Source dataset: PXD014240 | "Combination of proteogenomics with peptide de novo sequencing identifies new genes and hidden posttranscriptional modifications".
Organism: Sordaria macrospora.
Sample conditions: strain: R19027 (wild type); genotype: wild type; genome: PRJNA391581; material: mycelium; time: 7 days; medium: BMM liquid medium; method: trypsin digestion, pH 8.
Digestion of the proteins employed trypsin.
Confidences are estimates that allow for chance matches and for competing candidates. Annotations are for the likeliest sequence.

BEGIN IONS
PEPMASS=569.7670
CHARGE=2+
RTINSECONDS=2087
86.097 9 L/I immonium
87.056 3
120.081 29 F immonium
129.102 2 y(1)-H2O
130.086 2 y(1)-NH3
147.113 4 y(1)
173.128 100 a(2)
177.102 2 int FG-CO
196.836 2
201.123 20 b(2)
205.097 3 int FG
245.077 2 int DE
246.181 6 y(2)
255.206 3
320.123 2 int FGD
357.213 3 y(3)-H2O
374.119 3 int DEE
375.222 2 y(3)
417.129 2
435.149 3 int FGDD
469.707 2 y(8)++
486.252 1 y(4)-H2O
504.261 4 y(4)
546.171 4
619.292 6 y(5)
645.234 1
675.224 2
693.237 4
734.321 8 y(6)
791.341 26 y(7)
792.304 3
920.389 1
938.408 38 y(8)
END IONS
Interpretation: SIFGDDEEVK (confidence 0.99)
Modifications: none; Elemental formula: C49H75N11O20; Monoisotopic mass: 1137.5190 Da; Error: +0.4 ppm; Share of listed intensity explained: 92%; Cleavages seen: 8 of 9; From protein: Leukotriene A-4 hydrolase homolog (SMACR_09169, A0A8S9A0X3); Residues: 760-769; Protein's organism: Sordaria macrospora